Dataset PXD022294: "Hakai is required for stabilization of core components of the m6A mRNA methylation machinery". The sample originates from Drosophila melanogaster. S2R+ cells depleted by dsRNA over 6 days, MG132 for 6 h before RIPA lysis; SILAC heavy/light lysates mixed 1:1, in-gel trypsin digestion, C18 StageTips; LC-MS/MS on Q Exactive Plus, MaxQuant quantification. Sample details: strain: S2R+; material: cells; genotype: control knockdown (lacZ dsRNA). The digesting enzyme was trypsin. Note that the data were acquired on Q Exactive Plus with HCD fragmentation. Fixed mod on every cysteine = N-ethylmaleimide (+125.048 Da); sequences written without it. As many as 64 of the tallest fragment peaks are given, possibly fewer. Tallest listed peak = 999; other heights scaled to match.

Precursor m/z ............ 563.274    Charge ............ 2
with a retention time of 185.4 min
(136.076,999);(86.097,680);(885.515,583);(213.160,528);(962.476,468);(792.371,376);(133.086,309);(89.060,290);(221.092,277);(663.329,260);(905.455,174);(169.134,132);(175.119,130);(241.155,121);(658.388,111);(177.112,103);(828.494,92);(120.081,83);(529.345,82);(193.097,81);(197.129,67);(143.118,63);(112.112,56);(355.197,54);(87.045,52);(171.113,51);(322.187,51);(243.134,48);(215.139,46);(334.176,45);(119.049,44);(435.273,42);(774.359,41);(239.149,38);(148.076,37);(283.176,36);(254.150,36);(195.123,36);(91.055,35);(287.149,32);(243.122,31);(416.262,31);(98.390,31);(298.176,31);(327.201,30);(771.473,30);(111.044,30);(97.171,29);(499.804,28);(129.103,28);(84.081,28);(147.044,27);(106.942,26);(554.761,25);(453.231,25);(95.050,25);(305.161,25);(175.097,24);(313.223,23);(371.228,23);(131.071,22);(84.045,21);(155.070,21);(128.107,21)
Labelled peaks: y1 = 175.12; y2 = 322.19; y3 = 435.27; y4 = 663.33; y5 = 792.37; y6 = 905.46; y6^2+ = 453.23; y7 = 962.48; b2 = 221.09; b3 = 334.18; y2-NH3 = 305.16; y5-H2O = 774.36; a2 = 193.10; prec-NH3^2+ = 554.76; int. GL-CO = 143.12; int. GL = 171.11; int. LE-CO = 215.14; int. LE = 243.13; imm. E-H2O = 84.05; imm. L/I = 86.10; imm. F = 120.08; imm. Y = 136.08
Top candidate: YGLECLFR
Certainty: very high, 99%
Modifications: only the fixed ones
Chemical formula: C52H76N12O14S
Calculated monoisotopic mass: 1124.5325 Da
Bond coverage: 7 of 7
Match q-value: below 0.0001
Observed mass: 1124.533 Da